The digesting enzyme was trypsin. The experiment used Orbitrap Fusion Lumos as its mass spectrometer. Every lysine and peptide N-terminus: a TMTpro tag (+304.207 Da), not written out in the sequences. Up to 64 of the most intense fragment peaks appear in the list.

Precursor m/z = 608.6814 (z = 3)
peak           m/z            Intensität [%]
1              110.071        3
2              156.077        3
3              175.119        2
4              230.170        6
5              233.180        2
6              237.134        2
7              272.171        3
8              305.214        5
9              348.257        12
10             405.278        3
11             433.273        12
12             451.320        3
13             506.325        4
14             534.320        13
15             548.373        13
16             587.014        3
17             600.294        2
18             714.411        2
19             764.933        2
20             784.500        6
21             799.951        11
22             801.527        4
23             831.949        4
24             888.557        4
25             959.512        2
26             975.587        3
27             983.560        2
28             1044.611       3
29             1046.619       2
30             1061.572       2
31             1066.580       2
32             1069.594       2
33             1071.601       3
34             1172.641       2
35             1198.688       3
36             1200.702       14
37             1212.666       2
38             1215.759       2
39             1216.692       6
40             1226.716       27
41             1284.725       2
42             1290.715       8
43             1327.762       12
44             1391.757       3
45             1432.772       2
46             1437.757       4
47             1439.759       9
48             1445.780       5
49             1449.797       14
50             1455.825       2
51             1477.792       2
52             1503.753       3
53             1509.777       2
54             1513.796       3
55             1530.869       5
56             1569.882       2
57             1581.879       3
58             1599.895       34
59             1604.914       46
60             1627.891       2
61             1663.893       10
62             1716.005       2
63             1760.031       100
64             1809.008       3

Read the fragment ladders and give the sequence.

In neutral form, the 3+ precursor at m/z 608.6814 has a mass of 1823.022 Da.

From a start of water plus a proton (19.018), the y ions read from the C-terminal end:
y1 451.320: +432.302 = K(+304.21)
y2 548.373: +97.053 = P
y4 801.527: +253.154 = a gap that may be P + R (this step gives no order)
y5 888.557: +87.030 = S
y6 975.587: +87.030 = S
y7 1046.619: +71.032 = A
y9 1290.715: +244.096 = a gap that may be M(+15.99) + P (this step gives no order)
y10 1391.757: +101.042 = T
From: last y ion; to: whole peptide (MH+); difference: 432.27 = Q with the terminal +304.21

b ions: N-terminus first, starting mass one proton (1.007):
b1 433.273: +432.266 = Q with the terminal +304.21
b2 534.320: +101.047 = T

Reading, N- to C-terminus: QT(244.096 Da)ASS(253.154 Da)PK (unresolved stretches are given as masses).

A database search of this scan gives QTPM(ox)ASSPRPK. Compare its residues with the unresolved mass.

PM(ox) accounts for the 244.096 gap (calc. 244.088).
PR accounts for the 253.154 gap (calc. 253.154).
Whole peptide: calculated 1823.022 Da, measured 1823.022.

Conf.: 99%
Ion assignments: 305.214: cleaved tag | 405.278: a1 | 433.273: b1 | 451.320: y1 | 506.325: a2 | 534.320: b2 | 548.373: y2 | 714.411: b4-CH4SO | 784.500: y4-NH3 | 801.527: y4 | 888.557: y5 | 959.512: b7-CH4SO | 975.587: y6 | 1046.619: y7 | 1212.666: b9-CH4SO | 1226.716: y9-CH4SO | 1290.715: y9 | 1327.762: y10-CH4SO | 1391.757: y10